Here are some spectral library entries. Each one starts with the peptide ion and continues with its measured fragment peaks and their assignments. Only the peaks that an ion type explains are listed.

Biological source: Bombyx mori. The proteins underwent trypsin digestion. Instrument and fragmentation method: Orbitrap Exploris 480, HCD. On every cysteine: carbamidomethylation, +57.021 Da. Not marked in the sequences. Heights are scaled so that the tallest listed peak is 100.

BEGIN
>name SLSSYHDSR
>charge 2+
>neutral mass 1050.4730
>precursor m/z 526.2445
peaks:
110.072 52 <H immonium>
136.076 20 <Y immonium>
158.093 8 <y1-17>
173.129 100 <a2>
175.119 51 <y1>
201.124 27 <b2>
253.092 8 <internal HD>
262.152 39 <y2>
339.156 8 <y5^2>
377.180 9 <y3>
426.187 19 <y7^2>
514.238 16 <y4>
675.307 58 <b6>
677.305 19 <y5>
764.332 16 <y6>
851.366 68 <y7>
END
ID confidence: firm

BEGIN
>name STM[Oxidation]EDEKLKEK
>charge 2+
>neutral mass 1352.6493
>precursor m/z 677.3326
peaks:
147.114 78 <y1>
161.093 58 <a2>
189.088 66 <b2>
258.146 78 <y2-18>
276.157 87 <y2>
404.253 67 <y3>
517.336 56 <y4>
551.295 68 <y9-64^2>
580.194 20 <b5>
583.295 100 <y9^2>
601.821 23 <y10-64^2>
602.326 23 <y10-64^2 isotope>
604.282 20 <b10^2>
633.822 37 <y10^2>
668.335 43 <p-18^2>
668.828 28 <p-17^2>
774.482 47 <y6>
889.499 71 <y7>
950.420 27 <b8>
1018.544 77 <y8>
1101.590 40 <y9-64>
1143.564 20 <b10-64>
1165.583 32 <y9>
END
ID confidence: firm

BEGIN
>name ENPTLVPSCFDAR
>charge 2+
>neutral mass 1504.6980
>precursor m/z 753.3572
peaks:
171.113 6 <internal PT-28>
175.119 8 <y1>
181.097 11 <internal PT-18>
199.108 9 <internal PT>
215.139 2 <internal TL>
226.083 7 <b2-18>
244.093 10 <b2>
246.157 21 <y2>
294.182 14 <internal PTL-18>
312.193 14 <internal PTL>
411.263 5 <internal PTLV>
424.184 14 <b4-18>
426.688 3 <y7^2>
442.192 3 <b4>
537.268 7 <b5-18>
555.278 3 <b5>
607.217 2 <internal PSCFD>
654.349 2 <b6>
755.315 3 <y6>
834.359 3 <y7-18>
835.348 4 <y7-17>
852.369 100 <y7>
951.438 27 <y8>
1064.522 11 <y9>
1165.572 5 <y10>
1262.624 7 <y11>
END
ID confidence: firm

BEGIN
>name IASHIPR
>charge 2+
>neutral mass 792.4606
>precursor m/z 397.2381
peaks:
86.097 100 <L/I immonium>
110.072 48 <H immonium>
141.066 10 <internal AS-18>
157.134 18 <a2>
159.077 41 <internal AS>
175.120 22 <y1>
185.129 13 <b2>
223.156 12 <internal HI-28>
225.099 9 <internal SH>
251.151 20 <internal HI>
261.662 26 <y4^2>
272.172 23 <y2>
305.178 24 <y5^2>
340.697 21 <y6^2>
385.257 18 <y3>
522.317 13 <y4>
609.350 34 <y5>
680.388 25 <y6>
END
ID confidence: firm